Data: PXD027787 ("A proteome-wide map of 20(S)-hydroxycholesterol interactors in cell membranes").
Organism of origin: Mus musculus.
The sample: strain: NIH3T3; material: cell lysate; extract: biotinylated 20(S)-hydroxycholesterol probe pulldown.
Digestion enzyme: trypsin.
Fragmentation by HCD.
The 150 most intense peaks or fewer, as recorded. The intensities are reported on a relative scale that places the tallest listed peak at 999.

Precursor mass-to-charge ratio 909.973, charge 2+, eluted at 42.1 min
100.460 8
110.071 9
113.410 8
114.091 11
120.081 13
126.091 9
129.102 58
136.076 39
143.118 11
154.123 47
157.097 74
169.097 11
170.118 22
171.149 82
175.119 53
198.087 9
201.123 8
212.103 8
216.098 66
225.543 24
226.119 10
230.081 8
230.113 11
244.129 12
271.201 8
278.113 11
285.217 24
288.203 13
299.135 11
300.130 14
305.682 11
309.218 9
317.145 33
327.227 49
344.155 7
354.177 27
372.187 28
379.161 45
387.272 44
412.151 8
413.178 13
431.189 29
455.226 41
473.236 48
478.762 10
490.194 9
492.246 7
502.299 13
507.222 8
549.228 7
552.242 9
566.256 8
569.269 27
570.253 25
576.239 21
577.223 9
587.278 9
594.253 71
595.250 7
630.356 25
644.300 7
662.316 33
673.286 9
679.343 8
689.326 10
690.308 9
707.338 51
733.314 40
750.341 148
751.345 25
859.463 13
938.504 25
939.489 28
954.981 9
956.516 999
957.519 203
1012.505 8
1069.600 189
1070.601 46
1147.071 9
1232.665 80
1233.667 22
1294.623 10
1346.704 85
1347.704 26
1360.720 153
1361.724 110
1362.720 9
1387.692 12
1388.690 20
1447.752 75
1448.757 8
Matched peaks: y1 +R 175.12; y2 +L 288.20; y3 +V 387.27; y4 +D 502.30; y5 +Q 630.36; y7 +TQ 859.46; y8 +P 956.52; y8(2+) 478.76; y9 +I 1069.60; y10 +Y 1232.67; y11 +N 1346.70; y12 +T 1447.75; b1 +(carb)-I 157.10; b2 +S 244.13; b3 +Q 372.19; b4 +T 473.24; b5 +N 587.28; b6 +Y 750.34; y8-H2O 938.50; y8-NH3 939.49; b2-H2O 226.12; b3-H2O 354.18; b4-H2O 455.23; b5-H2O 569.27; b5-NH3 570.25; b6-NH3 733.31; a1 129.10; int(SQ-H2O) 198.09; int(QT-H2O) 212.10; int(SQ) 216.10; int(QT) 230.11; int(NY) 278.11; int(SQT-H2O) 299.14; int(SQT) 317.15; int(QTN) 344.16; int(TNY) 379.16; int(SQTN) 431.19; int(TNYI) 492.25; int(QTNY) 507.22; Y immonium 136.08; b6 isotope 751.35; y8 isotope 957.52; y9 isotope 1070.60; y10 isotope 1233.67; y11 isotope 1347.70; y12 isotope 1448.76
Putative peptide: (carb)-ISQTNYIPTQQDVLR
P(correct): 85%
Modified residues: carbamylation on the N-terminus
Bond coverage: 13 of 14
Protein: Guanine nucleotide-binding protein G(i) subunit alpha-3 (Gnai3, Q9DC51)
Protein positions: 162-176
Protein's organism: Mus musculus
Order not fixed by the main ion series: T9-Q10